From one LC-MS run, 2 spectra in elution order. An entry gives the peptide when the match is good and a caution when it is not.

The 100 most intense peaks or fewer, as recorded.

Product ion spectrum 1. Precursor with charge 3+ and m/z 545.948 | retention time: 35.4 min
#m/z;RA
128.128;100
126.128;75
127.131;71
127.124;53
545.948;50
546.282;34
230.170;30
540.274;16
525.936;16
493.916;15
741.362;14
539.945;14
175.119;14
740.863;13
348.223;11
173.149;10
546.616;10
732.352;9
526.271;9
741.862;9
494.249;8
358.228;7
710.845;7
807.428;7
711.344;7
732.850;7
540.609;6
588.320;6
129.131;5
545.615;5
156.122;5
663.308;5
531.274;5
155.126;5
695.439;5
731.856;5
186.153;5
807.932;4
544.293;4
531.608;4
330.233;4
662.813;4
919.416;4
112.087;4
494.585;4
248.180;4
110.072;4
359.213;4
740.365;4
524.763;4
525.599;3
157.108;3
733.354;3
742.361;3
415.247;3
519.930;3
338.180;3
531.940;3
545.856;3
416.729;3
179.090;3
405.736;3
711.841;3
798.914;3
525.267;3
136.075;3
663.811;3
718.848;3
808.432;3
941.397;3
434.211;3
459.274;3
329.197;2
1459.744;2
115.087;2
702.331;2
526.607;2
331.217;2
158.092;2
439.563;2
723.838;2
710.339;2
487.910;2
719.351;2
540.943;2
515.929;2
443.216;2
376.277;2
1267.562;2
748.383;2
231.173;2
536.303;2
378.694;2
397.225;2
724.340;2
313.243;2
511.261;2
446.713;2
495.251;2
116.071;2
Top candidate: (+229.16)-QTESEDK(+229.16)YR with a sodium ion in place of a proton (+21.982 Da); the site is not settled - 90%
Interpreted peaks:
imm. R-NH3 112.09
reporter 126.13
reporter 127.12
reporter 127.13
reporter 128.13
reporter 129.13
imm. Y 136.08
y1-H2O+ 157.11
y1-NH3+ 158.09
y1+ 175.12
whole tag 230.17
whole tag M+1 231.17
a1+ 330.23
y2+ 338.18
y3++ 348.22
b1+ 358.23
y4++ 416.73
b2+ 459.27
y6++ 524.76
y6++ M+1 525.27
prec-H2O+++ 539.95
prec-NH3+++ 540.27
prec-NH3+++ M+1 540.61
prec-NH3+++ M+2 540.94
prec+++ 545.95
prec+++ M+1 546.28
prec+++ M+2 546.62
b3+ 588.32
y3+ 695.44
internal-SED(+21.98)K(+229.16) 711.34
b6+ 941.40

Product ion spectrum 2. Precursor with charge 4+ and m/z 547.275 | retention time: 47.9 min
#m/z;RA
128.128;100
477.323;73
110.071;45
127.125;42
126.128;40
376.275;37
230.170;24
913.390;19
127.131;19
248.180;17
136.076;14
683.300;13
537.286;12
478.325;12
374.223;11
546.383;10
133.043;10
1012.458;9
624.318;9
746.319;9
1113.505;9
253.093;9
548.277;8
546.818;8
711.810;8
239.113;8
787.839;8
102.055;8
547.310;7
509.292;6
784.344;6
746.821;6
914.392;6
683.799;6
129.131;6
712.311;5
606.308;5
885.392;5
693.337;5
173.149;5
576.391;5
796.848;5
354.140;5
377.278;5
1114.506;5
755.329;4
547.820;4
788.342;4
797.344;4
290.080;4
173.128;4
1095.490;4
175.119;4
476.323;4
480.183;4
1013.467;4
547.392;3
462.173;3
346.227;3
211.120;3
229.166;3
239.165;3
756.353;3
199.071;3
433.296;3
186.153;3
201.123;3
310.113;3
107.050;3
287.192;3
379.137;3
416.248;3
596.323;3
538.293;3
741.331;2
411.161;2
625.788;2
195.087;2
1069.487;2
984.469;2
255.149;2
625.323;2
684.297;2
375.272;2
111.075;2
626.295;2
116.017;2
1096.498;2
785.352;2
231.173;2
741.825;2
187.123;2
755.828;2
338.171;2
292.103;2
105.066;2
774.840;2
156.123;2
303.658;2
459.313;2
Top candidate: (+229.16)-GSYSC(+57.02)EVTHDGSTVTK(+229.16) - 75%
Interpreted peaks:
imm. E 102.06
imm. H 110.07
imm. H M+1 111.08
reporter 126.13
reporter 127.13
reporter 127.13
reporter 128.13
reporter 129.13
imm. C(cam) 133.04
imm. Y 136.08
internal-VT-CO 173.13
internal-VT 201.12
internal-TH-CO 211.12
whole tag 230.17
whole tag M+1 231.17
internal-TH 239.11
y2++ 239.17
internal-HD 253.09
b1+ 287.19
internal-C(+57.02)E 290.08
internal-HDG 310.11
a2+ 346.23
internal-THD 354.14
b2+ 374.22
y1+ 376.28
y1+ M+1 377.28
internal-THDG 411.16
y2-H2O+ 459.31
y2+ 477.32
y2+ M+1 478.33
a3+ 509.29
b3+ 537.29
b3+ M+1 538.29
y3+ 576.39
a4+ 596.32
b4-H2O+ 606.31
b4+ 624.32
b4+ M+1 625.32
b9++ 625.79
b9++ M+1 626.30
b10++ 683.30
b10++ M+1 683.80
b10++ M+2 684.30
b11++ 711.81
b11++ M+1 712.31
b12-H2O++ 746.32
b12-H2O++ M+1 746.82
b12++ 755.33
b12++ M+1 755.83
a5+ 756.35
b5+ 784.34
b5+ M+1 785.35
b13-H2O++ 796.85
b13-H2O++ M+1 797.34
a6+ 885.39
b6+ 913.39
b6+ M+1 914.39
a7+ 984.47
b7+ 1012.46
b7+ M+1 1013.47
b8-H2O+ 1095.49
b8-H2O+ M+1 1096.50
b8+ 1113.51
b8+ M+1 1114.51

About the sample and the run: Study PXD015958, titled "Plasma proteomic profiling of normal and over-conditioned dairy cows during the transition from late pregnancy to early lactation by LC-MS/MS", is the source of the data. Sample: Bos taurus. Recorded for this sample: strain: Holstein; material: blood plasma. Digestion of the proteins employed trypsin. Instrument for these spectra: Q Exactive Plus.